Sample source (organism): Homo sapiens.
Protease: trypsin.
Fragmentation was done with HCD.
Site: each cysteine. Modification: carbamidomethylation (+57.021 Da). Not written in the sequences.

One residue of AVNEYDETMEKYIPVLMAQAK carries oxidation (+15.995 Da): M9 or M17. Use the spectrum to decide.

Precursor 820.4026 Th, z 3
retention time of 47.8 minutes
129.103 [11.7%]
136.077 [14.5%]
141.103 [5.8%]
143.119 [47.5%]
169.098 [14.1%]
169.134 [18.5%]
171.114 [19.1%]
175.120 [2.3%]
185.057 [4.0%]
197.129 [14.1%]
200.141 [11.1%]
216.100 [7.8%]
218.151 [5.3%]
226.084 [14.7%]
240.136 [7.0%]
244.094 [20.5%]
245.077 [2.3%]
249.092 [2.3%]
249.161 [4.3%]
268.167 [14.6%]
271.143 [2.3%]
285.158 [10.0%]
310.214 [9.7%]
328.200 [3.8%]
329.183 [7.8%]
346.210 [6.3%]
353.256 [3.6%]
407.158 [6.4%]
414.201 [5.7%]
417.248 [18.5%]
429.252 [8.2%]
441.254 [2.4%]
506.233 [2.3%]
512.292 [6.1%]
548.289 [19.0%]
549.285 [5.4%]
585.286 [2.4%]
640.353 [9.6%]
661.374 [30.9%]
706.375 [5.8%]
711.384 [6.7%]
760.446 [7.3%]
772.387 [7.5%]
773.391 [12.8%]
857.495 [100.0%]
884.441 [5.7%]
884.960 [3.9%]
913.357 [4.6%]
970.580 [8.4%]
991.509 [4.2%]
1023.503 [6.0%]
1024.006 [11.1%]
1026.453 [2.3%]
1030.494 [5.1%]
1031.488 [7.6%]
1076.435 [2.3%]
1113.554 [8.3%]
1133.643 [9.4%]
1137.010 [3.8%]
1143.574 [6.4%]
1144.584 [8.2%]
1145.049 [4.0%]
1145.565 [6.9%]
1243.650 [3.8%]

The modification is located at M9, i.e. AVNEYDETM[Oxidation]EKYIPVLMAQAK. Putting the modification on M9 matches y(5) at 548.289, y(6) at 661.374 and y(8) at 857.495; putting it on M17 does not.

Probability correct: 0.99
Assignments: 218.15 -> y(2) | 346.21 -> y(3) | 417.25 -> y(4) | 548.29 -> y(5) | 661.37 -> y(6) | 760.45 -> y(7) | 857.50 -> y(8) | 429.25 -> y(8)^2+ | 970.58 -> y(9) | 1133.64 -> y(10) | 1023.50 -> y(17)^2+ | 1145.05 -> y(19)^2+ | 171.11 -> b(2) | 285.16 -> b(3) | 414.20 -> b(4) | 129.10 -> y(1)-H2O | 200.14 -> y(2)-H2O | 328.20 -> y(3)-H2O | 329.18 -> y(3)-NH3 | 991.51 -> y(17)-CH4SO^2+ | 143.12 -> a(2) | 169.13 -> int. PV-CO | 197.13 -> int. PV | 216.10 -> int. NE-CO | 226.08 -> int. NE-H2O | 244.09 -> int. NE | 245.08 -> int. DE | 249.09 -> int. TM[Oxidation] | 271.14 -> int. AQA | 310.21 -> int. IPV | 407.16 -> int. NEY | 441.25 -> int. PVLM | 506.23 -> int. TM[Oxidation]EK | 512.29 -> int. PVLMA | 640.35 -> int. PVLMAQ | 136.08 -> imm(Y) | 1024.01 -> y(17)^2+ isotope